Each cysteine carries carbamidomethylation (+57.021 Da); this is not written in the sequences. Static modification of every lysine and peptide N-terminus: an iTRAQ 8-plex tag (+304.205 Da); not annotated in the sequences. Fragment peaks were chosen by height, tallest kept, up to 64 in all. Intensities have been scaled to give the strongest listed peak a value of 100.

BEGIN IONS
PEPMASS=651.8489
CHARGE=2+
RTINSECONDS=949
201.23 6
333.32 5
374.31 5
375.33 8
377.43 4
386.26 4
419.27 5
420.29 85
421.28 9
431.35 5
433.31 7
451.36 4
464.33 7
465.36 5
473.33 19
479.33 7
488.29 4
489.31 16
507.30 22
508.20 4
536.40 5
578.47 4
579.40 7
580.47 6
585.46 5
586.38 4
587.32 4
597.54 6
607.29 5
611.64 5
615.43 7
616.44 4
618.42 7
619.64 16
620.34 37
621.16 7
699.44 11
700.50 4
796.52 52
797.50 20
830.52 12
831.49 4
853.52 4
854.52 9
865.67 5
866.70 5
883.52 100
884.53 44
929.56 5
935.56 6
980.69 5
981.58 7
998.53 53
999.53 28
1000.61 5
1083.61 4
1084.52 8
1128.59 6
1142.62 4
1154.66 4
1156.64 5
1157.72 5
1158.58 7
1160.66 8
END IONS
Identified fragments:
374.31: y(4)+
473.33: y(5)+ +V
699.44: y(7)+ +PE
796.52: y(8)+ +P
883.52: y(9)+ +S
420.29: b(1)+ +D
507.30: b(2)+ +S
830.52: b(5)+ +PPE
929.56: b(6)+ +V
1000.61: b(7)+ +A
1128.59: b(9)+ +GA
489.31: b(2)-H2O+
479.33: a(2)+
421.28: b(1)+ isotope
508.20: b(2)+ isotope
700.50: y(7)+ isotope
797.50: y(8)+ isotope
831.49: b(5)+ isotope
884.53: y(9)+ isotope
Call: DSPPEVAGAR 99%
Mods: only the fixed ones
Calculated mass: 1301.6882 Da
Precursor mass error: -3.8 ppm
Matched intensity: 54%
Protein: Probable arginine--tRNA ligase, mitochondrial (Rars2, B0BNA3)
Measured neutral mass: 1301.683 Da
Residues the ladder does not order: P4-E5, G8-A9

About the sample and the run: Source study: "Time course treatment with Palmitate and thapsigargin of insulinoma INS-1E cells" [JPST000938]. Material from Rattus rattus was analysed. Recorded for this sample: material: INS-1E insulinoma cells; strain: INS-1E. Proteins were subjected to digestion with trypsin. Mass spectrometer LTQ Orbitrap Velos, fragmentation CID. Fragments were measured at unit resolution, so match them within 0.5 m/z.